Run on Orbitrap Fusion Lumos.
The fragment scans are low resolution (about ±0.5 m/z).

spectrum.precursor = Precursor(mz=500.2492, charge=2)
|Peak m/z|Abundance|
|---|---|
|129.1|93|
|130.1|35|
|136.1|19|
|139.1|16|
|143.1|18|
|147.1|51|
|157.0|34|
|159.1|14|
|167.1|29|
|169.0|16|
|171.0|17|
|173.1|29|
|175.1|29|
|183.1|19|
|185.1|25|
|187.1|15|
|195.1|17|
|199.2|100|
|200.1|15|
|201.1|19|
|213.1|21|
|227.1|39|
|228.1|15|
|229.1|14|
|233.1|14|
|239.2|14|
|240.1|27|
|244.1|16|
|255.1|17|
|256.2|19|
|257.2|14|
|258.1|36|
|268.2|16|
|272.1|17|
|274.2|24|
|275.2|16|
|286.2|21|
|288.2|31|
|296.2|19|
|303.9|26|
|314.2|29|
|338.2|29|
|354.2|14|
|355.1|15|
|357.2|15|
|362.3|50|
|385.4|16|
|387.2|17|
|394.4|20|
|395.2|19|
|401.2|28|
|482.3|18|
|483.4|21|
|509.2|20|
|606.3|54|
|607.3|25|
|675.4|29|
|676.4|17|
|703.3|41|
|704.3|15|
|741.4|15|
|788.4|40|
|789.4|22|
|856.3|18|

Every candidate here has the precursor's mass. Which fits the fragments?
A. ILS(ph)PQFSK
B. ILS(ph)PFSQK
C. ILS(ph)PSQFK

Answer: B

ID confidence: 0.99
Fragment ions: a2 at 199.2 | y1-H2O at 129.1 | y5 at 606.3 | y1 at 147.1 | y3 at 362.3 | y7-H3PO4 at 788.4 | b2 at 227.1 | y6-H3PO4 at 675.4 | y5 13C at 607.3 | y7-H3PO4 13C at 789.4 | y4 at 509.2 | b3-H3PO4 at 296.2 | y6++ at 387.2